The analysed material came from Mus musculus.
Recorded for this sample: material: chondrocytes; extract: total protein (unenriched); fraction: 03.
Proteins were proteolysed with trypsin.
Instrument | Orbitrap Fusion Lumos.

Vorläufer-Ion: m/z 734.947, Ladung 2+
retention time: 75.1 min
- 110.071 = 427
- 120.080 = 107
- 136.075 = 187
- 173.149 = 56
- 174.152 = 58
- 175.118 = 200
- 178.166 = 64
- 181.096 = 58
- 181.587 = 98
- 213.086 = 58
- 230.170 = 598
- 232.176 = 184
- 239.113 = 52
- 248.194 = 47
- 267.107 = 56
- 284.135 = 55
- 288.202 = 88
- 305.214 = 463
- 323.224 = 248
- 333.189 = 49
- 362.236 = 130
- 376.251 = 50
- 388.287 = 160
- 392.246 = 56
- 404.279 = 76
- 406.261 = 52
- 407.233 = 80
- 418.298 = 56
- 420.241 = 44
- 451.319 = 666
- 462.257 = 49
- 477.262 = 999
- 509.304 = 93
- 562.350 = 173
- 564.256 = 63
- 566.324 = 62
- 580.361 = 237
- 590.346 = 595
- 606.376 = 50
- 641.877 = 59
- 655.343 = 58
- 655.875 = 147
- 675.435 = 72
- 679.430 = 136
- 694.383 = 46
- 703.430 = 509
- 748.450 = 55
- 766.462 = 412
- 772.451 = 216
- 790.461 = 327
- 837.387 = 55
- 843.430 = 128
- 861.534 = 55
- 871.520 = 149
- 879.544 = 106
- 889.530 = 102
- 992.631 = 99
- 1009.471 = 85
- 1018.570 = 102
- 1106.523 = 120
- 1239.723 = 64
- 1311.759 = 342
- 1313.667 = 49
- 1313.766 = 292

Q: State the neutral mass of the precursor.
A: It is 1467.879 Da, since (m/z − 1.00728) × 2 gives that value.

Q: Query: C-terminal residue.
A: K = lysine.

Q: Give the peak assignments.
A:
- 451.319: y1 +K[+304.2071]
- 580.361: y2 +E
- 679.430: y3 +V
- 766.462: y4 +S
- 879.544: y5 +I
- 992.631: y6 +I
- 362.236: b1 +[+304.2071]-G
- 477.262: b2 +D
- 590.346: b3 +I
- 703.430: b4 +I
- 790.461: b5 +S
- 889.530: b6 +V
- 1018.570: b7 +E
- 748.450: y4-H2O
- 861.534: y5-H2O
- 772.451: b5-H2O
- 871.520: b6-H2O
- 562.350: a3
- 675.435: a4
- 305.214: intact tag

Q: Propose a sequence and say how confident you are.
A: [+304.2071]-GDIISVEK[+304.2071]
How sure: 99%
Runners-up: n/a

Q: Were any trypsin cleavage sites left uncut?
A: It has none.

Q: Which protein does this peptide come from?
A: Integrin-linked kinase-associated serine/threonine phosphatase 2C (Ilkap, Q8R0F6), residues 178 to 185.